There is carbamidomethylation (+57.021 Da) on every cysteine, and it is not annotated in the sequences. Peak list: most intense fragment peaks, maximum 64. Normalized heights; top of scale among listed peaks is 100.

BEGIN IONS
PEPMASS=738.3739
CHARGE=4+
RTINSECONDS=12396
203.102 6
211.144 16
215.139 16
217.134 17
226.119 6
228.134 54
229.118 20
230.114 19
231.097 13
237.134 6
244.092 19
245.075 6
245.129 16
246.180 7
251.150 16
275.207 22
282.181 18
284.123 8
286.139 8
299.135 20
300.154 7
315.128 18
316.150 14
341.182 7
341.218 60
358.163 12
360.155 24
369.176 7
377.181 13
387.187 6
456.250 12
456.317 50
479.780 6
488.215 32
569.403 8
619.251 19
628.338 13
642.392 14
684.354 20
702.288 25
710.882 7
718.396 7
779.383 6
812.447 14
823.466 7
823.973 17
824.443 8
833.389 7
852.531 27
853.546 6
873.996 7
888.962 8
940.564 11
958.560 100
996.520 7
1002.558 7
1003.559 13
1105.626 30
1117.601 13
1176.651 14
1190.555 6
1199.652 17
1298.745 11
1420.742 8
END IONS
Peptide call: NLIPFDQMTIEDLN[+0.9840]EAFPETKLDKK [0.65] or NLIPFDQ[+0.9840]MTIEDLNEAFPETKLDKK [0.25]
Protein match: ATP synthase peripheral stalk subunit d, mitochondrial (ATP5PD, O75947); Species: Homo sapiens; Observed mass: 2949.466 Da
Labelled peaks (first sequence): {"275.21": "y2+", "211.14": "y5+++", "958.56": "y8+", "479.78": "y8++", "1105.63": "y9+", "1176.65": "y10+", "1420.74": "y12+", "710.88": "y12++", "996.52": "y17++", "228.13": "b2+", "341.22": "b3+", "940.56": "y8-H2O+", "358.16": "int IED", "360.16": "int PFD", "488.22": "int PFDQ", "619.25": "int PFDQM", "684.35": "int PETKLD"}

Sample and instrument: The sample analysed here came from Homo sapiens. Sample details: material: colon mucosa biopsy; clinical group: rheumatoid arthritis, gastrointestinal healthy; method: label-free LC-MS/MS, Q Exactive Plus, positive DDA. Cleavage enzyme: trypsin. How were the ions fragmented? By HCD.